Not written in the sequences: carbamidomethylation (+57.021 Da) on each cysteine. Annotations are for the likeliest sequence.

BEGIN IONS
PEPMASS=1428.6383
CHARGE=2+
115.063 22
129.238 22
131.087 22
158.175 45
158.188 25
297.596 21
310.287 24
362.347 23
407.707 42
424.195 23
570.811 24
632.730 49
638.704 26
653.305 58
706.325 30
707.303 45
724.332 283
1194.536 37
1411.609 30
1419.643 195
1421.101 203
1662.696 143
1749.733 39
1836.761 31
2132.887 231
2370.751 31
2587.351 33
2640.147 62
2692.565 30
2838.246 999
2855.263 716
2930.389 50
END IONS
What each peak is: y13 = 1662.70, y14 +S = 1749.73, y15 +S = 1836.76, y18 +PQA = 2132.89, b4 = 424.20, b7 +ASA = 653.31, b8 +A = 724.33, b13 = 1194.54, b8-H2O = 706.33, b8-NH3 = 707.30, precursor-H2O++ = 1419.64
Top candidate: QSHAASAAPQASSPPDYTMAWAEYYR [0.60]

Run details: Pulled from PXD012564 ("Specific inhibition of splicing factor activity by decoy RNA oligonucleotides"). The origin of the sample is Homo sapiens. Sample conditions: strain: HEK293; material: nuclear extract; extract: biotinylated RNA oligonucleotide pull-down. The proteins had been digested by trypsin. Run on Q Exactive. These are deconvoluted peaks, so an ion of higher charge, the precursor included, can appear at its 1+ m/z.